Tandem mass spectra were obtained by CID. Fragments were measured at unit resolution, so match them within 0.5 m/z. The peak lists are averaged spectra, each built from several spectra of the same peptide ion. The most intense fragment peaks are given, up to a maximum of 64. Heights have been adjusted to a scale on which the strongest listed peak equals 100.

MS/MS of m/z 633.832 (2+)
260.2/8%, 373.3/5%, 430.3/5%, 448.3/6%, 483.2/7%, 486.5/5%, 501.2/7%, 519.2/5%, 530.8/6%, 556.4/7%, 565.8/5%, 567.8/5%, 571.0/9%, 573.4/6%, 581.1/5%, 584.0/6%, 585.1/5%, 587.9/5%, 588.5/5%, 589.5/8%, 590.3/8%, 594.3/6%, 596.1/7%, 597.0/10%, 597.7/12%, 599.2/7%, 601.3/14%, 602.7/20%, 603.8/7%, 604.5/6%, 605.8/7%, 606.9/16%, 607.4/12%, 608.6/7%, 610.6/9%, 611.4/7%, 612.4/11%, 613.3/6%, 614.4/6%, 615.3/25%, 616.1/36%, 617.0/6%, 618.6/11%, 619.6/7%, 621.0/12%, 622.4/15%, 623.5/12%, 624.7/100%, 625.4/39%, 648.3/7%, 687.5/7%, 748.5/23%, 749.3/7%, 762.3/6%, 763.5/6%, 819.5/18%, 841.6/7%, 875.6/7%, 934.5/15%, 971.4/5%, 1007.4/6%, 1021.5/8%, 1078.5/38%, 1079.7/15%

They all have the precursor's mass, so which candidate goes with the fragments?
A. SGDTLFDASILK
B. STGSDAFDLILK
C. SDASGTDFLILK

The answer is B, STGSDAFDLILK. The number of matched b and y ions is 5 for A, 13 for B and 7 for C.

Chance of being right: 0.99
Explained peaks:
precursor-H2O++ 624.7
y10 1078.5
y6 748.5
y7 819.5
y10 isotope 1079.7
y8 934.5
y5 601.3
y11++ 590.3
y2 260.2
y9 1021.5
b7-H2O 648.3
b6-H2O 501.2
b10 1007.4
b5 448.3
b6 519.2
y3 373.3
y4 486.5